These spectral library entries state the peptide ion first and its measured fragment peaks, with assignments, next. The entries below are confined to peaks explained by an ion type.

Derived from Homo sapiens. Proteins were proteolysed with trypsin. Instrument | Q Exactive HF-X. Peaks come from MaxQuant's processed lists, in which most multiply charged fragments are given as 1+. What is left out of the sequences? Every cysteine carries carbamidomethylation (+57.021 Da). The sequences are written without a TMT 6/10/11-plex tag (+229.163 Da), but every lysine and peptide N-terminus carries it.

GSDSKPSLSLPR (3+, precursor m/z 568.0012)
    [112.087,4] "Imm-R-NH3"
    [158.092,5] "y1-NH3"
    [175.119,17] "y1"
    [230.170,38] "tag ion"
    [255.145,15] "y2-NH3"
    [272.172,6] "y2"
    [489.251,13] "b3"
    [769.457,12] "y7"
    [933.542,10] "b5"
    [1117.624,5] "b7"
    [1202.716,6] "a8"
    [1213.747,19] "y9"
    [1230.712,9] "b8"
    [1289.746,5] "a9"
    [1299.732,9] "b9-H2O"
    [1317.743,20] "b9"
    [1430.829,4] "b10"
    [1701.993,100] "parent"
Estimated probability: 0.99

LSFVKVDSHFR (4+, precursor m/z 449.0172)
    [110.071,31] "Imm-H"
    [120.081,42] "Imm-F"
    [158.092,4] "y1-NH3"
    [175.119,23] "y1"
    [197.103,4] "SH-CO internal"
    [225.098,14] "SH internal"
    [230.127,16] "y3²⁺"
    [230.170,100] "tag ion"
    [285.135,5] "HF internal"
    [305.161,7] "y2-NH3"
    [315.259,10] "a1"
    [322.115,4] "DSH-H2O internal"
    [322.187,29] "y2"
    [340.125,6] "DSH internal"
    [343.254,22] "b1"
    [402.292,8] "a2"
    [412.276,9] "b2-H2O"
    [430.286,58] "b2"
    [442.219,4] "y3-NH3"
    [457.333,4] "VK internal"
    [459.246,9] "y3"
    [546.278,35] "y4"
    [549.360,18] "a3"
    [559.346,6] "b3-H2O"
    [572.361,8] "KVD internal"
    [577.355,37] "b3"
    [661.305,12] "y5"
    [676.422,5] "b4"
    [760.372,5] "y6"
    [1005.686,18] "a5"
    [1033.681,28] "b5"
    [1117.628,6] "y7"
    [1247.776,8] "b7"
Estimated probability: 0.99